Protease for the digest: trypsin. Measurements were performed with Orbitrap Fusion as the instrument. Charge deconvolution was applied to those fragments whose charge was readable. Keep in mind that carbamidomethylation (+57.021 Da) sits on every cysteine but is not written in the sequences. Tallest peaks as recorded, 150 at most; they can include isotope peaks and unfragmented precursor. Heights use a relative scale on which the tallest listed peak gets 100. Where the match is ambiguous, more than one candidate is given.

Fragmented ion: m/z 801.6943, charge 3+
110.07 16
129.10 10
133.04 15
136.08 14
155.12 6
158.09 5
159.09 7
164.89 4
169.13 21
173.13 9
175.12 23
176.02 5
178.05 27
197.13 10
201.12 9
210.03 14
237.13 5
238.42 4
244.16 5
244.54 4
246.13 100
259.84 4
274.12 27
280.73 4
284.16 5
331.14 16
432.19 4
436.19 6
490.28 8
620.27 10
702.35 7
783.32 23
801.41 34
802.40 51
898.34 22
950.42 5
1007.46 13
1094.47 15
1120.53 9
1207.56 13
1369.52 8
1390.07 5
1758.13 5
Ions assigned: immonium H (110.07), a1 (133.04), immonium Y (136.08), y1-NH3 (158.09), int(PV-CO) (169.13), y1 (175.12), int(PV) (197.13), int(VH) (237.13), a2 (246.13), b2 (274.12), b3 (331.14), b4 (432.19), int(PGVHV) (490.28), y5 (620.27), y6 (783.32), y7 (898.34), y9 (1094.47), y11 (1369.52)
Suggested sequence: CLGTPGVHVIDCPVDYSENDR (0.90)
Precursor mass error: -0.8 ppm
Matched intensity: 56%
Bond coverage: 9 of 20
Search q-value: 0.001
Neutral mass: 2402.061 Da
Order not fixed by the main ion series: C1-L2, P5-I10, D11-C12, P13-V14, S17-D20